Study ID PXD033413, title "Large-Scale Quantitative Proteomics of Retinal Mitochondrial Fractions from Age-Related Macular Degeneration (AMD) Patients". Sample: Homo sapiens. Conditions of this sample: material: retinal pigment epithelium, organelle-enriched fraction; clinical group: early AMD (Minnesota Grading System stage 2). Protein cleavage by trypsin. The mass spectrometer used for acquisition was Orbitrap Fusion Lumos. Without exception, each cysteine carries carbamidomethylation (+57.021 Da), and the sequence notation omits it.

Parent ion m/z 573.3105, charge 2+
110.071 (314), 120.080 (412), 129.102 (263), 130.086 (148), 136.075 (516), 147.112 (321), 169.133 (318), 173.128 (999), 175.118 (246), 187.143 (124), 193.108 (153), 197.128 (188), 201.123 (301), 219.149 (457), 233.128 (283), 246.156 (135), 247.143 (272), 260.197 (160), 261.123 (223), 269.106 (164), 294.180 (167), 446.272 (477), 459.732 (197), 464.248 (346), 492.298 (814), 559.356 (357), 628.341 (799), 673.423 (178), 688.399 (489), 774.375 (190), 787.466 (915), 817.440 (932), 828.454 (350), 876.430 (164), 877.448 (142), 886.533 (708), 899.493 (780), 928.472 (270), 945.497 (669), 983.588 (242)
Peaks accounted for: {"175.118": "y1 +R", "246.156": "y2 +A", "446.272": "y4 +SL", "559.356": "y5 +L", "688.399": "y6 +E", "817.440": "y7 +E", "945.497": "y8 +Q", "201.123": "b2 +SL", "928.472": "y8-NH3", "464.248": "y8-H2O(2+)", "173.128": "a2"}
Candidate sequences:
  SLQEELSLAR (99%)
Calculated mass: 1144.6088 Da
Precursor error: -2.1 ppm
Matched intensity: 34%
Bond coverage: 7 of 9
Protein: Golgin subfamily B member 1 (GOLGB1, Q14789)
Location: 1501-1510
Precursor neutral mass: 1144.606 Da
Order taken from the database: S1-L2, S7-L8
Another precursor seems to contribute: YPVNSVNILK, 2+, precursor 573.83. Ions: y1 147.112, y2 260.197, b2 261.123, y6 673.423, b7 774.375, y7 787.466, y8 886.533, y9 983.588